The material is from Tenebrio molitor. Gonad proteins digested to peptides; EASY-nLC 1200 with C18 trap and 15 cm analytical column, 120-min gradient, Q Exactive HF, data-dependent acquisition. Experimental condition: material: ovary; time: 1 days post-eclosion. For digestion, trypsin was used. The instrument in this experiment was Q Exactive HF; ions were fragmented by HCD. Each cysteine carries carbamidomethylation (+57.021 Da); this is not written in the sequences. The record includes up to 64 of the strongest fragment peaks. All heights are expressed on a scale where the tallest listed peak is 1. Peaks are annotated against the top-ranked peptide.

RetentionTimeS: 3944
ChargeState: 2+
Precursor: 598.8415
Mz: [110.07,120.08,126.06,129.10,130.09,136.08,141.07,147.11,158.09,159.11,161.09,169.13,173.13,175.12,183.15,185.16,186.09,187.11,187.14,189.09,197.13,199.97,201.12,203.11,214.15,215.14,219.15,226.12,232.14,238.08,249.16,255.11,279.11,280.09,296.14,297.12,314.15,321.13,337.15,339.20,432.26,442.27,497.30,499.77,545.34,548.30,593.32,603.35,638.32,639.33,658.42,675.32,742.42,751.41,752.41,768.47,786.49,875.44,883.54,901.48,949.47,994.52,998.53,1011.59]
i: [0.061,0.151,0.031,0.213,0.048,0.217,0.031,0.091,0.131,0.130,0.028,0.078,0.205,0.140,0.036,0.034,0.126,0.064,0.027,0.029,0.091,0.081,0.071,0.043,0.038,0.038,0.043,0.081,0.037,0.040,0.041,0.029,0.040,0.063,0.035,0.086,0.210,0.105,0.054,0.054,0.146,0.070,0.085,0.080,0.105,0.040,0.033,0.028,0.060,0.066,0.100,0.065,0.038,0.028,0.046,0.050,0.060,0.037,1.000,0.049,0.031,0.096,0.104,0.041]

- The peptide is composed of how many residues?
  The peptide is 11 residues long.

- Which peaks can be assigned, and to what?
  y1 +R 175.12, y2 +G 232.14, y4 +SL 432.26, y5 +I 545.34, y6 +L 658.42, y7 +Q 786.49, y8 +P 883.54, y8²⁺ 442.27, y9 +Q 1011.59, b2 +NA 186.09, b3 +Q 314.15, y7-H2O 768.47, y9-H2O²⁺ 497.30, b3-H2O 296.14, b3-NH3 297.12, a2 158.09, internal-IS-CO 173.13, internal-IS 201.12, internal-QP 226.12, internal-PQL 339.20

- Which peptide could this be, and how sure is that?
  NAQPQLISLGR, near certain, 99%

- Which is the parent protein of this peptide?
  Basement membrane-specific heparan sulfate proteoglycan core protein (GEV33_012193, A0A8J6HA11), residues 994 to 1004.